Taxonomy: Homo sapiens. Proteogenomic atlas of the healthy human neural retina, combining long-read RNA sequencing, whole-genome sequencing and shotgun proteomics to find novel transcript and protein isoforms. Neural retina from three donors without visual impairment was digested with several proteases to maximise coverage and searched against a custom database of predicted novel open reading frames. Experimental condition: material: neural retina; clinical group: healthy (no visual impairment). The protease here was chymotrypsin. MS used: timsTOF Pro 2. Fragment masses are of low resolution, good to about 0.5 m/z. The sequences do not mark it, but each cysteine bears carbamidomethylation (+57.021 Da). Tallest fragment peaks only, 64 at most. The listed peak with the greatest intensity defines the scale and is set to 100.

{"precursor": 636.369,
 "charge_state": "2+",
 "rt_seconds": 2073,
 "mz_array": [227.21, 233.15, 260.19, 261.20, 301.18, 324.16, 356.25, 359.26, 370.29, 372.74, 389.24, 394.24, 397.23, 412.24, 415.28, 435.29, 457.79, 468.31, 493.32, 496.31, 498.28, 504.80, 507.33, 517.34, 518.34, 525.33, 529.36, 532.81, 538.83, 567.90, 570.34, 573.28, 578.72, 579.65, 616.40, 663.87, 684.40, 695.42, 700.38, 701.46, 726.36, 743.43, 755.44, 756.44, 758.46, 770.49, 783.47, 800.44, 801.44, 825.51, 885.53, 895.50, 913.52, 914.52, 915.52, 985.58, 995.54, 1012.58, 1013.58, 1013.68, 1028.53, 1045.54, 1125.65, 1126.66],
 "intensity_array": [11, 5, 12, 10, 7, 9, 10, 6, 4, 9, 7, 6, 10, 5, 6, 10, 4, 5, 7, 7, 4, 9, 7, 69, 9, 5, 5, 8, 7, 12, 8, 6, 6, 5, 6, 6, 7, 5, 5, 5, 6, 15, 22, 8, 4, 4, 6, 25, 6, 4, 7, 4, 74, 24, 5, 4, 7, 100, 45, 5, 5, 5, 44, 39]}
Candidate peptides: {"KALGFPEGLVIQ": "99%"}
Matched intensity: 65%
Fragment matches: 260.19 y2 +IQ; 359.26 y3 +V; 529.36 y5 +GL; 755.44 y7 +PE; 370.29 b4; 517.34 b5 +F; 743.43 b7 +PE; 800.44 b8 +G; 913.52 b9 +L; 1012.58 b10 +V; 1125.65 b11 +I; 726.36 b7-NH3; 783.47 b8-NH3; 895.50 b9-H2O; 995.54 b10-NH3; 518.34 b5 13C; 756.44 y7 13C; 801.44 b8 13C; 914.52 b9 13C; 1013.58 b10 13C; 1126.66 b11 13C